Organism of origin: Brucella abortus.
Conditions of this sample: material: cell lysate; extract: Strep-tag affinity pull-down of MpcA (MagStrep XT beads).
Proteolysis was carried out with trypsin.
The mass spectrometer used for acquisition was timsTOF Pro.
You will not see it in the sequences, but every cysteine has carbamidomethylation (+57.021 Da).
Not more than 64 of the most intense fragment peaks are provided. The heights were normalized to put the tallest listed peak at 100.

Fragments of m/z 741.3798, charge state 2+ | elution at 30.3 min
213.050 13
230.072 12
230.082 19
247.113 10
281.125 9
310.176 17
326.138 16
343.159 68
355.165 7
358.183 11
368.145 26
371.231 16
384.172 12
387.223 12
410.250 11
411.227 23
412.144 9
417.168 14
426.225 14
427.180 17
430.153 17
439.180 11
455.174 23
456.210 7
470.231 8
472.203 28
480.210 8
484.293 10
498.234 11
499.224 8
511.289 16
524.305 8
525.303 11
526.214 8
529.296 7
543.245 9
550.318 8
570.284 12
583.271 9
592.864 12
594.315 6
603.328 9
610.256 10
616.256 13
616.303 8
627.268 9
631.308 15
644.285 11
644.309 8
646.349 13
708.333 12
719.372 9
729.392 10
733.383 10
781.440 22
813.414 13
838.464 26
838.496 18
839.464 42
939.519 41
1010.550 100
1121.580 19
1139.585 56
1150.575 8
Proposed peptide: DNIEATGGTVLTYK
Conf.: high, 99%
Modifications: none
Chemical formula: C64H104N16O24
Theoretical neutral mass: 1480.7409 Da
Backbone bonds with an ion: 9 of 13
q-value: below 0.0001
Protein: Heme transporter BhuA (bhuA, Q576D7)
Protein positions: 49-62
Residues whose order the peaks leave open: D1-N2, G8-V10, Y13-K14
Assigned peaks:
* 1010.550 = y10
* 343.159 = b3
* 1139.585 = y11
* 939.519 = y9
* 472.203 = b4
* 838.464 = y8
* 455.174 = b4-NH3
* 411.227 = y3
* 781.440 = y7
* 230.082 = b2
* 1121.580 = y11-H2O
* 310.176 = y2
* 326.138 = b3-NH3
* 213.050 = b2-NH3
* 644.285 = b6
* 543.245 = b5
* 627.268 = b6-NH3
* 526.214 = b5-NH3
* 524.305 = y4